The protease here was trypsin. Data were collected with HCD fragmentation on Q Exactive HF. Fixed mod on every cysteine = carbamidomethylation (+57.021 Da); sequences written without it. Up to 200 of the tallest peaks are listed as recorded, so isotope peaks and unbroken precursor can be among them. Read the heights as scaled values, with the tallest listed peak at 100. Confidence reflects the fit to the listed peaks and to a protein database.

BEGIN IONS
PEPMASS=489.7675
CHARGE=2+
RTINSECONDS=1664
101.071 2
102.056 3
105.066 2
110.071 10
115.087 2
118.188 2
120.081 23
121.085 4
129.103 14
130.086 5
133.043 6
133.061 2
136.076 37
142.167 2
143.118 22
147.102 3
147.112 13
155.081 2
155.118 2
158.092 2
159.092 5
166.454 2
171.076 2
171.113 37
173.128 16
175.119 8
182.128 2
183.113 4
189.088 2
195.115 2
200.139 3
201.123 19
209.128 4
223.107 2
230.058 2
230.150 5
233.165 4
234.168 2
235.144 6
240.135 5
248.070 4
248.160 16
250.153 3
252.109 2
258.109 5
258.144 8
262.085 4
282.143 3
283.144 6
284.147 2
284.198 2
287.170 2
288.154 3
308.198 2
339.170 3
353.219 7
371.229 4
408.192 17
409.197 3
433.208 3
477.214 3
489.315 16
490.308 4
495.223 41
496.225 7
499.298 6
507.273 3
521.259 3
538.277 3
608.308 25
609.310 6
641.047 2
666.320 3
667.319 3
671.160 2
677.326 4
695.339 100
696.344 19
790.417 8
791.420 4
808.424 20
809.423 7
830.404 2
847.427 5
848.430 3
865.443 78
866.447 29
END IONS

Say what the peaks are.
147.11: y1 +K
248.16: y2 +T
408.19: y3 +C
495.22: y4 +S
608.31: y5 +L
695.34: y6 +S
808.42: y7 +I
865.44: y8 +G
171.11: b2 +IG
284.20: b3 +I
371.23: b4 +S
129.10: y1-H2O
130.09: y1-NH3
230.15: y2-H2O
477.21: y4-H2O
677.33: y6-H2O
339.17: y6-H2O^2+
790.42: y7-H2O
847.43: y8-H2O
353.22: b4-H2O
143.12: a2
173.13: int IS-CO
183.11: int IS-H2O
201.12: int IS
230.06: int SC-H2O
240.14: int GIS-H2O
248.07: int SC
258.14: int GIS
262.09: int CT
288.15: int SLS
133.04: immonium C(cam)
409.20: y3 13C
496.23: y4 13C
609.31: y5 13C
696.34: y6 13C
791.42: y7-H2O 13C
809.42: y7 13C
848.43: y8-H2O 13C
866.45: y8 13C

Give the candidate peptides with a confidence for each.
1) IGISLSCTK, very strong, 99%